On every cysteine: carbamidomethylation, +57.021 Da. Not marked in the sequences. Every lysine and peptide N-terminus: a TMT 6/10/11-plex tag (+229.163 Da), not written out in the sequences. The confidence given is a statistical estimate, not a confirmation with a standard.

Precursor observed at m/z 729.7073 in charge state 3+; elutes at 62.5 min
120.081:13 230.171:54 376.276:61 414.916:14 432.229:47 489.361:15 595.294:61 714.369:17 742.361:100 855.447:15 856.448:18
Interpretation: SDYFIAQGVEDDELK 90%
Modified residues: only the fixed ones
Molecular formula: C92[13C]8H153N19[15N]2O33
Precursor error: -6.8 ppm
Backbone bonds with an ion: 6 of 14
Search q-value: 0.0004
Protein match: Radial spoke head protein 9 homolog (rsph9, Q5TYW6)
Location: 55-69
Species: Danio rerio
Ions assigned:
120.081,Imm-F
230.171,tag ion
376.276,y1+
432.229,b2+
489.361,y2+
595.294,b3+
714.369,a4+
742.361,b4+
855.447,b5+

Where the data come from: Species of origin: Danio rerio. Recorded for this sample: material: testis; time: 21 days exposure. enzyme=trypsin. Data were collected on Q Exactive.